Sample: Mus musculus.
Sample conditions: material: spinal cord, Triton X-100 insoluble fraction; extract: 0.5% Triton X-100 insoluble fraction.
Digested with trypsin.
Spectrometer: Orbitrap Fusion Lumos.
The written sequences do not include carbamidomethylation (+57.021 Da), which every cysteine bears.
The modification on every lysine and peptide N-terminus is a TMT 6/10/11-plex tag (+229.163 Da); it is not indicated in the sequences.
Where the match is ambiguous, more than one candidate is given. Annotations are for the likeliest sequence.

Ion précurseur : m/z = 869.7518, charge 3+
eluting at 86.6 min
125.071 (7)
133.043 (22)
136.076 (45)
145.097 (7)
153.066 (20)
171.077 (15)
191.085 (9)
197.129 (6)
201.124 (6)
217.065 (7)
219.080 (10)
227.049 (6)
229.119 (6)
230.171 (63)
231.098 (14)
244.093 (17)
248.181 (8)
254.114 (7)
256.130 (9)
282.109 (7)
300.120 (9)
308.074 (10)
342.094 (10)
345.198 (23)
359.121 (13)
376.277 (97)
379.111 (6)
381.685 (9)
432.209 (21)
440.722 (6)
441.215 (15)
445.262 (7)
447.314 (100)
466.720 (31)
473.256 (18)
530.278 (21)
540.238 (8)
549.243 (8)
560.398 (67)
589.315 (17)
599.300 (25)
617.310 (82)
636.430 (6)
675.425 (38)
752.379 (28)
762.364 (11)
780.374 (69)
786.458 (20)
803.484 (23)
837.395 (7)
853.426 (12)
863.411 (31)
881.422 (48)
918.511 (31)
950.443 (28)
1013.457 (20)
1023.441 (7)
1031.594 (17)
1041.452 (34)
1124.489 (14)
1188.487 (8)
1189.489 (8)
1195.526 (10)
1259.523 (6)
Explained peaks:
y1 +K	376.277
y2 +A	447.314
y3 +L	560.398
y4 +D	675.425
y5 +Q	803.484
y6 +D	918.511
y7 +L	1031.594
b1 +D	345.198
b2 +Q	473.256
b3 +G	530.278
b4 +S	617.310
b5 +Y	780.374
b6 +T	881.422
b7 +C	1041.452
b8 +M(ox)	1188.487
b9 +A	1259.523
y5-NH3	786.458
b4-H2O	599.300
b5-H2O	762.364
b6-H2O	863.411
b7-H2O	1023.441
b8-CH4SO	1124.489
b9-CH4SO	1195.526
a2	445.262
a4	589.315
a5	752.379
a6	853.426
a7	1013.457
internal M(ox)A-CO	191.085
internal LD-CO	201.124
internal M(ox)A	219.080
internal LD	229.119
internal TE	231.098
internal DQ	244.093
internal CM(ox)	308.074
internal DQD	359.121
internal CM(ox)A	379.111
imm(C(cam))	133.043
imm(Y)	136.076
intact tag	230.171
b8 isotope	1189.489
Suggested sequence: DQGSYTCM(ox)ASTELDQDLAK - 99%
Elemental formula: C102[13C]8H177N25[15N]2O41S2 | Theoretical neutral mass: 2606.2246 Da | Mass error: +3.4 ppm | Intensity explained: 81% | Protein: Neurofascin (Nfasc, Q810U3) | Taxon: Mus musculus | Order taken from the database: S10-E12